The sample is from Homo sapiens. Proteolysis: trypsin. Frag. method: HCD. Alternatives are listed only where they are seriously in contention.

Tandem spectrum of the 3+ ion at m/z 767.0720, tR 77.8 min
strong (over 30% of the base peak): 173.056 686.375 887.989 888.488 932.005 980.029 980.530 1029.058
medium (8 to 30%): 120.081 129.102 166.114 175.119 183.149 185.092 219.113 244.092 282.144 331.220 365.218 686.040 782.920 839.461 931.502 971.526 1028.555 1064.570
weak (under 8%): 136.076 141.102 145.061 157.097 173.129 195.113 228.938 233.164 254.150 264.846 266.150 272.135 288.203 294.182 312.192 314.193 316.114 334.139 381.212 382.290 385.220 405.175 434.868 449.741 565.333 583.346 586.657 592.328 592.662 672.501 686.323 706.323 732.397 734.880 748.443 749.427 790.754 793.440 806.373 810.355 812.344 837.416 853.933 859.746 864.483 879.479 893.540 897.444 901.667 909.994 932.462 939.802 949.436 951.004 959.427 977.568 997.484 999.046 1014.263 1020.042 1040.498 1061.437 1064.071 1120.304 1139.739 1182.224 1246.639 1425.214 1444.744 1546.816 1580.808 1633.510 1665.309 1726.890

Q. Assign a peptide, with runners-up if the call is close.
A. [Carbamyl]-EAPPSPLTSLALLEEYVDRR
Certainty: firm, 99%
Competing matches: nothing close

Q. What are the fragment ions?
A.
ion	m/z
y1+	175.119
y2+	331.220
y2++	166.114
y6+	837.416
y12++	732.397
y13++	782.920
y14++	839.461
y15++	887.989
y16++	931.502
y17++	980.029
y18++	1028.555
y18+++	686.040
y19++	1064.071
b1+	173.056
b2+	244.092
y2-NH3+	314.193
y7-NH3+	949.436
y10-NH3+	1246.639
y13-H2O+	1546.816
y15-NH3++	879.479
y18-NH3++	1020.042
a1+	145.061
internal APP	266.150
internal PPS	282.144
internal PLT-H2O	294.182
internal PLT	312.192
internal PLTSLA	583.346
Imm-Y	136.076
y15++ 13C	888.488
y16++ 13C	932.005
y17++ 13C	980.530